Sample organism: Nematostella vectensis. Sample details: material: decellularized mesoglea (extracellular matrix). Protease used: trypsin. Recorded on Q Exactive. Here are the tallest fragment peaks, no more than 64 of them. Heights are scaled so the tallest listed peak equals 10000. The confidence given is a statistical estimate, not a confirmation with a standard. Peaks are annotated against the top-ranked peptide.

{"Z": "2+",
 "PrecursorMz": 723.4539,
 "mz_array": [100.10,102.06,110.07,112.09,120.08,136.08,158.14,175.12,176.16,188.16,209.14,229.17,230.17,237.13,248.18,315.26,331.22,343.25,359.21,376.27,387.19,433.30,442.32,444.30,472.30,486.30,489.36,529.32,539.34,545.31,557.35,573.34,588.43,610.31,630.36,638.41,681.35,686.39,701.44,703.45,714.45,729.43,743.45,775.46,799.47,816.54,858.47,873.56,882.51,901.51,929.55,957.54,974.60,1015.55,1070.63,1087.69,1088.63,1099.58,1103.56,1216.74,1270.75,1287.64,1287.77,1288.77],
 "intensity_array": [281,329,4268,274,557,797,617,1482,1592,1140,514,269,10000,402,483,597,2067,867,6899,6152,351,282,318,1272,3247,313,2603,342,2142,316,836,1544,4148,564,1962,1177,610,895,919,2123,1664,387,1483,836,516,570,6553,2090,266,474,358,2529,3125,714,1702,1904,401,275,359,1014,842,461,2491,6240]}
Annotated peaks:
y1: 376.27
y2: 489.36
y3: 588.43
y4: 703.45
y5: 816.54
y6: 873.56
y7: 974.60
y8: 1087.69
b1: 359.21
b2: 472.30
b3: 573.34
b4: 630.36
b5: 743.45
b6: 858.47
b7: 957.54
b8: 1070.63
a1: 331.22
a2: 444.30
a7: 929.55
precursor-H2O^2+: 714.45
internal TGID: 387.19
immonium E: 102.06
whole tag: 230.17
Candidate: (+229.16)-EITGIDVLK(+229.16) - 0.99
PTMs: a TMT 6/10/11-plex tag on the N-terminus and a TMT 6/10/11-plex tag on K9 | Elemental formula: C60[13C]8H118N12[15N]2O19 | Theoretical neutral mass: 1444.8907 Da | Bonds covered: 8 of 8 | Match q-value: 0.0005 | Source protein: AB hydrolase-1 domain-containing protein (NEMVEDRAFT_v1g237970, A7RFZ6) | Location: 212-220 | Observed mass: 1444.893 Da | Stretches of unproven order: none